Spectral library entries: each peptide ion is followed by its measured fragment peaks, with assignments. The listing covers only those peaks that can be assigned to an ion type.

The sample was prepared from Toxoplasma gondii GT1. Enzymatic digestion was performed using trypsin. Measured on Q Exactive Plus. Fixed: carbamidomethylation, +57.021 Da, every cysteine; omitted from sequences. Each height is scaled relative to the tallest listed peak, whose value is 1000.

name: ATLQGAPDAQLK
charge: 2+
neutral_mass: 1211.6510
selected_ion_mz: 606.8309
mass_to_charge: [84.0452, 84.0816, 86.0970, 101.0714, 129.1024, 130.0862, 145.0972, 147.1129, 155.0815, 173.0924, 200.1024, 242.1502, 257.1232, 260.1964, 268.1655, 299.1713, 336.1894, 371.2286, 412.1831, 455.2416, 459.2905, 574.3187, 671.3722, 742.4018, 799.4318, 909.4667, 910.4575, 1040.5697]
rel_int: [107, 136, 1000, 148, 163, 38, 144, 147, 130, 145, 37, 318, 39, 60, 306, 37, 52, 36, 117, 213, 233, 38, 550, 45, 666, 42, 265, 50]
ann: ["imm. Q-NH3", "imm. K-NH3", "imm. L/I", "imm. Q", "y1-H2O+", "y1-NH3+", "a2+", "y1+", "b2-H2O+", "b2+", "internal AQ", "internal LQ", "internal QGA", "y2+", "b3-H2O+", "internal LQG", "y6++", "y3-NH3+", "internal PDAQ", "y9-H2O++", "y4+", "y5+", "y6+", "y7+", "y8+", "y9-H2O+", "y9-NH3+", "y10+"]
Confidence: 99%

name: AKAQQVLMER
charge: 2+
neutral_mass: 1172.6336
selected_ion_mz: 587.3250
mass_to_charge: [84.0450, 84.0814, 86.0967, 101.0713, 102.0551, 112.0873, 175.1192, 200.1394, 271.1764, 435.2004, 548.2855, 551.8000, 647.3511, 775.4067, 903.4678, 974.5046]
rel_int: [111, 630, 452, 150, 106, 77, 622, 427, 90, 103, 136, 225, 267, 349, 484, 1000]
ann: ["imm. E-H2O", "imm. K-NH3", "imm. L/I", "imm. Q", "imm. E", "imm. R-NH3", "y1+", "b2+", "b3+", "y3+", "y4+", "y9++", "y5+", "y6+", "y7+", "y8+"]
Confidence: 99%

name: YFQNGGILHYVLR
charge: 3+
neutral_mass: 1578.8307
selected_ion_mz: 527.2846
mass_to_charge: [110.0714, 120.0807, 136.0753, 172.0711, 175.1186, 199.1795, 227.1760, 229.0922, 251.1491, 276.1339, 283.1432, 288.2026, 311.1387, 344.1992, 387.2705, 400.7433, 485.7950, 514.3056, 550.3329, 562.8118, 571.3267, 626.8431, 635.3568, 687.3911, 700.3716, 708.8939, 800.4760, 913.5530, 970.5825, 1027.5991, 1124.6219, 1141.6559]
rel_int: [153, 707, 1000, 60, 285, 19, 19, 107, 51, 64, 608, 73, 64, 128, 94, 88, 32, 119, 313, 63, 198, 349, 25, 451, 24, 31, 255, 24, 62, 127, 18, 127]
ann: ["imm. H", "imm. F", "imm. Y", "internal NG", "y1+", "internal IL-CO", "internal IL", "internal NGG", "internal LH", "internal FQ", "a2+", "y2+", "b2+", "y5++", "y3+", "y6++", "y8++", "y9++", "y4+", "y10-NH3++", "y10++", "y11-NH3++", "y11++", "y5+", "y12-NH3++", "y12++", "y6+", "y7+", "y8+", "y9+", "y10-NH3+", "y10+"]
Confidence: 99%

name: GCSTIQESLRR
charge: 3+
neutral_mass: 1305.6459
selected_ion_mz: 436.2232
mass_to_charge: [101.0712, 102.0551, 112.0872, 133.0430, 175.1189, 190.0640, 218.0589, 386.2093, 394.7216, 451.2637, 501.7885, 514.3044, 536.2951, 545.3034, 643.3449, 771.4139]
rel_int: [260, 204, 76, 54, 357, 84, 111, 90, 190, 191, 200, 69, 75, 1000, 59, 93]
ann: ["imm. Q", "imm. E", "imm. R-NH3", "imm. C(cam)", "y1+", "a2+", "b2+", "y6-NH3++", "y6++", "y7++", "y8++", "y4-NH3+", "y9-H2O++", "y9++", "y5-NH3+", "y6-NH3+"]
Confidence: 99%

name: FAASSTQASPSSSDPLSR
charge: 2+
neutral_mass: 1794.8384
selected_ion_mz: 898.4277
mass_to_charge: [159.0753, 175.1188, 191.1175, 212.1024, 219.1122, 230.1127, 290.1489, 359.1710, 377.1809, 446.2038, 472.2863, 675.3029, 848.4143, 945.4591, 1032.4924, 1085.5184, 1103.5292, 1214.5632, 1231.5908, 1332.6306, 1419.6730]
rel_int: [35, 28, 57, 30, 218, 40, 137, 36, 37, 41, 1000, 39, 39, 873, 629, 39, 464, 47, 189, 114, 121]
ann: ["internal AS", "y1+", "a2+", "internal TQ-H2O", "b2+", "internal TQ", "b3+", "b4-H2O+", "b4+", "b5-H2O+", "y4+", "b7-H2O+", "y8+", "y9+", "y10+", "y11-H2O+", "y11+", "y12-NH3+", "y12+", "y13+", "y14+"]
Confidence: 99%